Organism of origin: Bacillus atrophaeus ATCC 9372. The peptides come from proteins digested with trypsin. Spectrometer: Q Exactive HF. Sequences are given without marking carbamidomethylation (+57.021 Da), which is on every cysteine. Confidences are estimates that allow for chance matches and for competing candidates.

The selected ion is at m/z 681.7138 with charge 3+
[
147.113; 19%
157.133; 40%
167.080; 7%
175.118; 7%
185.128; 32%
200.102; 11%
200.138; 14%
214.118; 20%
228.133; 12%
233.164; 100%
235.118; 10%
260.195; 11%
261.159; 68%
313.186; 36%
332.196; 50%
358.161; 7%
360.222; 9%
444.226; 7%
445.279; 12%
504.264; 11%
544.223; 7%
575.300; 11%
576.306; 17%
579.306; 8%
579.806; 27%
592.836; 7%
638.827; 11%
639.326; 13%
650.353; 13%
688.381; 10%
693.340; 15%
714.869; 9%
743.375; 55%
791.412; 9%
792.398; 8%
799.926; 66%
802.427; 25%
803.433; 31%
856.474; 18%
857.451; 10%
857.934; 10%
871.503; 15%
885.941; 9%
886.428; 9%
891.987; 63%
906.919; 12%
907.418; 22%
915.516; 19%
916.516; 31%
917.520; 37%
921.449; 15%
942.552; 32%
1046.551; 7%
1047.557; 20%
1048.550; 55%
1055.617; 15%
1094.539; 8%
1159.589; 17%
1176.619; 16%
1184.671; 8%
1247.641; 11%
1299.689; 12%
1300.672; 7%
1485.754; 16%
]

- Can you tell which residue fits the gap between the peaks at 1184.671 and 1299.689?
  A gap of 115.018 fits aspartate (D), residue mass 115.027.

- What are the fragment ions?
  y1 +K (147.113) | y3 +NV (360.222) | y7 (871.503) | y8 +A (942.552) | y9 +L (1055.617) | y10 +E (1184.671) | y10(2+) (592.836) | y11 +D (1299.689) | y11(2+) (650.353) | y12(2+) +E (714.869) | y13 +G (1485.754) | y13(2+) (743.375) | y14(2+) +L (799.926) | y15(2+) +I (856.474) | y16(2+) +A (891.987) | b2 +FI (261.159) | b3 +A (332.196) | b4 +I (445.279) | b12 (1300.672) | y14-17(2+) (791.412) | a2 (233.164) | internal-IA-28 (157.133) | internal-IA (185.128) | internal-AQ (200.102) | internal-IN-28 (200.138) | internal-NV (214.118) | internal-IN (228.133) | internal-LAQ (313.186) | internal-DEL (358.161)

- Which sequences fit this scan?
  1. FIAILGEDELAQNRINVK, 99%

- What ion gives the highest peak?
  At m/z 233.164: a2, corresponding to the first 2 residues (FI), charge 1+, minus CO.

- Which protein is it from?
  Histidine--tRNA ligase (hisS, A0ABM5LZI4), residues 382 to 399.

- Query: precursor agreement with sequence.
  The computed m/z is 681.7126; the error is therefore +1.7 ppm.

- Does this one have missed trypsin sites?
  1 found, after R14.